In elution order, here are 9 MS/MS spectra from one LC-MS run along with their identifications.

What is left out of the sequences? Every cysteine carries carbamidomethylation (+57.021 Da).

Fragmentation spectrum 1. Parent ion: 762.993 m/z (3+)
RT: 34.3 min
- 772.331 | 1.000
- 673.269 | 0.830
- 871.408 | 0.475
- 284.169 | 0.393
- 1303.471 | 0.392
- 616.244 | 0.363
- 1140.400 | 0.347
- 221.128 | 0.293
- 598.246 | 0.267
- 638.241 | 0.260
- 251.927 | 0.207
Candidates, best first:
- FTECDEKDDYLVVGGCDHK: probable, 90%
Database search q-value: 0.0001; Protein's organism: Aspergillus brasiliensis; Precursor neutral mass: 2285.957 Da
Assigned peaks:
mz,ion
221.13,a2
284.17,y2
598.25,y5-H2O
616.24,y5
673.27,y6
772.33,y7
871.41,y8
1140.40,b9
1303.47,b10

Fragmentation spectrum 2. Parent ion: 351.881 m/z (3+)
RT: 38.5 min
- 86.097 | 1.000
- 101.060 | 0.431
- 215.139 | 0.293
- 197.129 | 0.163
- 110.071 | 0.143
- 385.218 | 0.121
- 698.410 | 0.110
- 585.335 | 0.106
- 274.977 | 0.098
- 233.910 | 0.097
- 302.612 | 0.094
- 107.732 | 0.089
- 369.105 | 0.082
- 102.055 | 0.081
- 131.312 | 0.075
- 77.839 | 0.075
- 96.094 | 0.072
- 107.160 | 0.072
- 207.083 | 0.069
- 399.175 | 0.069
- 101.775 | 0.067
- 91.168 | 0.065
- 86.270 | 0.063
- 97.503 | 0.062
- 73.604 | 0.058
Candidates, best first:
- LEILSIHTK: probable, 90%
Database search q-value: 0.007; Protein's organism: Aspergillus brasiliensis; Precursor neutral mass: 1052.621 Da
Assigned peaks:
mz,ion
86.10,imm. L/I
102.06,imm. E
110.07,imm. H
215.14,a2
385.22,y3
585.34,y5
698.41,y6

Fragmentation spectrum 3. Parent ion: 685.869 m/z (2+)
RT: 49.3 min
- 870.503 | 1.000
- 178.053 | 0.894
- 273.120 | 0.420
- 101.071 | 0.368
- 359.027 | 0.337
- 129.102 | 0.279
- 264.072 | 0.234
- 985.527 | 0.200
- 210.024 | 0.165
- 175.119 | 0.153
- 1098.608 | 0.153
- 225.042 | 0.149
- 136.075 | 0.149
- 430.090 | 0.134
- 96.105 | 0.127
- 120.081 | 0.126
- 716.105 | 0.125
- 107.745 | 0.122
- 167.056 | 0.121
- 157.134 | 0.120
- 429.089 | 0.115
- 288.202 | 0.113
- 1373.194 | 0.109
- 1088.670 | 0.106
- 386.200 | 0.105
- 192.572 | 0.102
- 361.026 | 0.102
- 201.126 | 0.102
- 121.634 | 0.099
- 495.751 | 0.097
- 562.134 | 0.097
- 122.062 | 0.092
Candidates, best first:
- SGQLDPAIEVVSR: probable, 90%
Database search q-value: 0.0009; Protein's organism: Aspergillus brasiliensis; Precursor neutral mass: 1369.723 Da
Assigned peaks:
mz,ion
101.07,imm. Q
175.12,y1
273.12,b3
386.20,b4
870.50,y8
985.53,y9
1098.61,y10

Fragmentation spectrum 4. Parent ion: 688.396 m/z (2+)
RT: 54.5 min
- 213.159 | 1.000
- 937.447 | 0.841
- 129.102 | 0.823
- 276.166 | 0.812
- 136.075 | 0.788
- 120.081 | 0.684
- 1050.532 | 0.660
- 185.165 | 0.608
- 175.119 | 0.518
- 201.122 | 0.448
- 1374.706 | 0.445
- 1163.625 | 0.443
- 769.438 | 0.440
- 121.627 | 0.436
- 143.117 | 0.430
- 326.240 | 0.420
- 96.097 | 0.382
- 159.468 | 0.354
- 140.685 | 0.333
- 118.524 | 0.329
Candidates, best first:
- IVIISTTGLSDTR: probable, 90%
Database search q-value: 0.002; Protein's organism: Aspergillus brasiliensis; Precursor neutral mass: 1374.777 Da
Assigned peaks:
mz,ion
175.12,y1
185.17,a2
201.12,internal IS
213.16,b2
276.17,y2
326.24,b3
937.45,y9
1050.53,y10
1163.63,y11

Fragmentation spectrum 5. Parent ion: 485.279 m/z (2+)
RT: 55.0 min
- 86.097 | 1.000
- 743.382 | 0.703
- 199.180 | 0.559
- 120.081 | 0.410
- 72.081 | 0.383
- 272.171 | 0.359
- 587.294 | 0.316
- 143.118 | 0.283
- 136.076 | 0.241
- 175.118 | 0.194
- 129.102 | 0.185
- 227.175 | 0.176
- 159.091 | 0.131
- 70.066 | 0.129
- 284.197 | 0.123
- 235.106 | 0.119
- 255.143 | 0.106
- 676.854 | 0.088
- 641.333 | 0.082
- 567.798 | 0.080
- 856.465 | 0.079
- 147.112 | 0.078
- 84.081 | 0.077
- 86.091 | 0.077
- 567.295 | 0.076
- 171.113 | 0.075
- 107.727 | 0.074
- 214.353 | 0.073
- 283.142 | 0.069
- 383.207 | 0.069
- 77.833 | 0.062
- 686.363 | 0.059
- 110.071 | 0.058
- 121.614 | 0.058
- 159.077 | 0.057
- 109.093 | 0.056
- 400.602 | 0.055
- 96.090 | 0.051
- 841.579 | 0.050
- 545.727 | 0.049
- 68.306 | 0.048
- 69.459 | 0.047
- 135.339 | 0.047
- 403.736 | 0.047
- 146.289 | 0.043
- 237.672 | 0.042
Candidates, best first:
- LLGVWEPR: confident, 99%
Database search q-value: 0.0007; Protein's organism: Aspergillus brasiliensis; Precursor neutral mass: 968.543 Da
Assigned peaks:
mz,ion
70.07,imm. P
72.08,imm. V
86.10,imm. L/I
143.12,internal LG-CO
159.09,imm. W
171.11,internal LG
175.12,y1
199.18,a2
227.18,b2
255.14,y2-NH3
272.17,y2
284.20,b3
383.21,y3-H2O
587.29,y4
686.36,y5
743.38,y6
856.47,y7

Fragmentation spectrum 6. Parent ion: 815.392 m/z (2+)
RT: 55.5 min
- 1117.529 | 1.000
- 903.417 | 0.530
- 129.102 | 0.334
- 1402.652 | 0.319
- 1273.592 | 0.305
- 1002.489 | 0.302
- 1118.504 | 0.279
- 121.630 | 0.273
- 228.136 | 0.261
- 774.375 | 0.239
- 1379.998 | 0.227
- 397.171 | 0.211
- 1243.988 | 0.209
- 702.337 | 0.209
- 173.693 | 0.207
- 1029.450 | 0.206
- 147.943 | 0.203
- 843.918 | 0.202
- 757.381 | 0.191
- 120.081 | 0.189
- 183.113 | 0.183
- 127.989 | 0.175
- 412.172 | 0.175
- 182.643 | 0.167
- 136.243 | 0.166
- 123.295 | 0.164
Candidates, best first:
- LNEGVDVEFYTSTR: probable, 90%
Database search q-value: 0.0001; Protein's organism: Aspergillus brasiliensis; Precursor neutral mass: 1628.769 Da
Assigned peaks:
mz,ion
120.08,imm. F
228.14,b2
397.17,b4-NH3
774.38,y6
903.42,y7
1002.49,y8
1117.53,y9
1273.59,y11
1402.65,y12

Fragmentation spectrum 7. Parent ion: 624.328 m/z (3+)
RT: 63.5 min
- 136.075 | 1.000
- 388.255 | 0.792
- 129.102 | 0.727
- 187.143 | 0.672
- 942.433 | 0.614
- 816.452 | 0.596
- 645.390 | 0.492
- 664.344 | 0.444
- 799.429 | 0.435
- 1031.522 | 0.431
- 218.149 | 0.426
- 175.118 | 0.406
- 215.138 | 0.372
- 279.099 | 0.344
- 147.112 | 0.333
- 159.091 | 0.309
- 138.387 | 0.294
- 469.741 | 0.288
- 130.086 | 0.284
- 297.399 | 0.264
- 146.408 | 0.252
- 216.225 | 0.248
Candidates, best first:
- KWYSVYDLGNSAVGLAK: probable, 90%
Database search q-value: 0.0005; Protein's organism: Aspergillus brasiliensis; Precursor neutral mass: 1869.962 Da
Assigned peaks:
mz,ion
129.10,y1-H2O
130.09,y1-NH3
136.08,imm. Y
147.11,y1
159.09,imm. W
218.15,y2
279.10,internal YD
388.26,y4
645.39,y7
664.34,b5
799.43,y9-NH3
816.45,y9
942.43,b7

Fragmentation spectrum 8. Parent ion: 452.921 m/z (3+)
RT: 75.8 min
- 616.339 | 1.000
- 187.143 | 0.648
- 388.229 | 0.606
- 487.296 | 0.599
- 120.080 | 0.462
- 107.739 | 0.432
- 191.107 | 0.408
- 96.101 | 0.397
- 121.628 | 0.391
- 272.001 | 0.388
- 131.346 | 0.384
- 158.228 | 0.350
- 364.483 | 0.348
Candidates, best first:
- TLLDNALEVVNR: probable, 90%
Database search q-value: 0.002; Protein's organism: Aspergillus brasiliensis; Precursor neutral mass: 1355.741 Da
Assigned peaks:
mz,ion
187.14,a2
388.23,y3
487.30,y4
616.34,y5

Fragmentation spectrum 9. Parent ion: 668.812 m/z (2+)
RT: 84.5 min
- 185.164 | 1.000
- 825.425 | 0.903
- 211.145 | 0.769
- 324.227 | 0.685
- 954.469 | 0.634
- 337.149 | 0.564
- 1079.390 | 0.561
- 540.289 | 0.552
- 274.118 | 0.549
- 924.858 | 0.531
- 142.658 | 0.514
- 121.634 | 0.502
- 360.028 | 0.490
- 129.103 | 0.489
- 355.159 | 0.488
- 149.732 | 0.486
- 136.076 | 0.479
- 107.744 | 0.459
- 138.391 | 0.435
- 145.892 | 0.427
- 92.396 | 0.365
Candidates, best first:
- [Gln->pyro-Glu]-QDGVEAVDFFAR: probable, 90%
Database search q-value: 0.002; Protein's organism: Aspergillus brasiliensis; Precursor neutral mass: 1335.609 Da
Assigned peaks:
mz,ion
540.29,y4
825.43,y7
954.47,y8

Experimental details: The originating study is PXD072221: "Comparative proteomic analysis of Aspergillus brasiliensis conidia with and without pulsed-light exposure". Taxon: Aspergillus brasiliensis CBS 101740. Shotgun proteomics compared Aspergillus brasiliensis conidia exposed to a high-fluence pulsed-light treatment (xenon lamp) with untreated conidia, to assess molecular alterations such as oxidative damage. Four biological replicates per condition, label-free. The sample: strain: CBS 101740; material: conidia; treatment: pulsed light; dose: 1.24 J/cm2. Protein digestion was performed with trypsin. Acquisition was done on Q Exactive HF.